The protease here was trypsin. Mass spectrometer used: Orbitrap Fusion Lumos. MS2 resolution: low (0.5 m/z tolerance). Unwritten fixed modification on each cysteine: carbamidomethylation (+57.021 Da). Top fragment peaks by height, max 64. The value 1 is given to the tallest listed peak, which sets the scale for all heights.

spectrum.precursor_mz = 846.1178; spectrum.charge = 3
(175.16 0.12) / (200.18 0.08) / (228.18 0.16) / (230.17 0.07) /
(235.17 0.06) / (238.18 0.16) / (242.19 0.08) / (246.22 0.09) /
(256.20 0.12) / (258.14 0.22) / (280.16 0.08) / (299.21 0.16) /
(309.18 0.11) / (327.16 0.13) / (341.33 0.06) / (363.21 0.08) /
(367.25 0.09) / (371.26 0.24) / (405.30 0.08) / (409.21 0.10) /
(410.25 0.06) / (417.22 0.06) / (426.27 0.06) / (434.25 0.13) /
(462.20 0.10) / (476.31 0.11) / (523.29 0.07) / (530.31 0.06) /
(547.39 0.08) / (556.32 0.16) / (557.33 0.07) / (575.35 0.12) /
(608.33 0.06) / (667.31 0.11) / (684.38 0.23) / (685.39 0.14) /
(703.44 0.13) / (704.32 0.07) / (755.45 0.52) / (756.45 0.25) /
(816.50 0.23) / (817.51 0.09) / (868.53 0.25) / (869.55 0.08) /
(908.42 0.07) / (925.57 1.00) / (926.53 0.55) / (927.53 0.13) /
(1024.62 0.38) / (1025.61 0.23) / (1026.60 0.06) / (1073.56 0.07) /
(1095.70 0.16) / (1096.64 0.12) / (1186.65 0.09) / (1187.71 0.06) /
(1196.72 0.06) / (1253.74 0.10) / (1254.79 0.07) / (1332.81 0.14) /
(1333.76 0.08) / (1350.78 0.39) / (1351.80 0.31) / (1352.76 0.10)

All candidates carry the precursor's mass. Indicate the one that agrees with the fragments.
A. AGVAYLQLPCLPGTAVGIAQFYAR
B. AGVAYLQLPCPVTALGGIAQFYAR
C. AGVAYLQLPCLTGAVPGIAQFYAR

Final answer: A, AGVAYLQLPCLPGTAVGIAQFYAR. b and y ions with a match: 22 for A, 17 for B and 18 for C.

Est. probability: 0.99
Peak annotations: y1 (175.16), a3 (200.18), b3 (228.18), y2 (246.22), b4 (299.21), y3 (409.21), a5 (434.25), b5 (462.20), a6 (547.39), y4 (556.32), b6 (575.35), y5 (684.38), b7 (703.44), b7+i (704.32), y6 (755.45), y6+i (756.45), b8 (816.50), b8+i (817.51), y7 (868.53), y7+i (869.55), y8 (925.57), y8+i (926.53), y9 (1024.62), y9+i (1025.61), b10 (1073.56), y10 (1095.70), y10+i (1096.64), b11 (1186.65), b11+i (1187.71), y11 (1196.72), y12 (1253.74), y12+i (1254.79), y13 (1350.78), y13+i (1351.80)